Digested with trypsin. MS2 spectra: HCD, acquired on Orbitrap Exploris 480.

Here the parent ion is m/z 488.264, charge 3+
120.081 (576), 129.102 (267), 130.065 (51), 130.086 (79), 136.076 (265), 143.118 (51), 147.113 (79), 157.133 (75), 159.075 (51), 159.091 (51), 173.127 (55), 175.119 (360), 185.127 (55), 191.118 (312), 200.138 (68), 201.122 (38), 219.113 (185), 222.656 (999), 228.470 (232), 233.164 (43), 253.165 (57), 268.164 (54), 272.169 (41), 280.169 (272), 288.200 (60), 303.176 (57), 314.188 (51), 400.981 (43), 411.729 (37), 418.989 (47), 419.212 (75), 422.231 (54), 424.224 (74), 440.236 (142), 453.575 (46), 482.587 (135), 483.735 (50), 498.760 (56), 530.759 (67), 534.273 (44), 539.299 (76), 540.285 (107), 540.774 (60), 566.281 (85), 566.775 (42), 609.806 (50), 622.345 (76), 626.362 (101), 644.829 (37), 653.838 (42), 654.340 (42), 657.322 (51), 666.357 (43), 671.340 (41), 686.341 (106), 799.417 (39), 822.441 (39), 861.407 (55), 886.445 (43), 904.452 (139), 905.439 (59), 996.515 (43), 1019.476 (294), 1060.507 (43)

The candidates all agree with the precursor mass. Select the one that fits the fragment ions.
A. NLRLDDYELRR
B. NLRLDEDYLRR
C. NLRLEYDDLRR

Option C, NLRLEYDDLRR. Totals of matched b and y ions: 7 for A, 7 for B and 9 for C.

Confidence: high
Assignments:
222.656,y3²⁺
175.119,y1
1019.476,b8
280.169,y4²⁺
136.076,immonium Y
904.452,b7
482.587,p-NH3³⁺
626.362,b5
419.212,y6²⁺
200.138,a2
483.735,y7²⁺
886.445,b7-H2O
666.357,y10-NH3²⁺
644.829,b10²⁺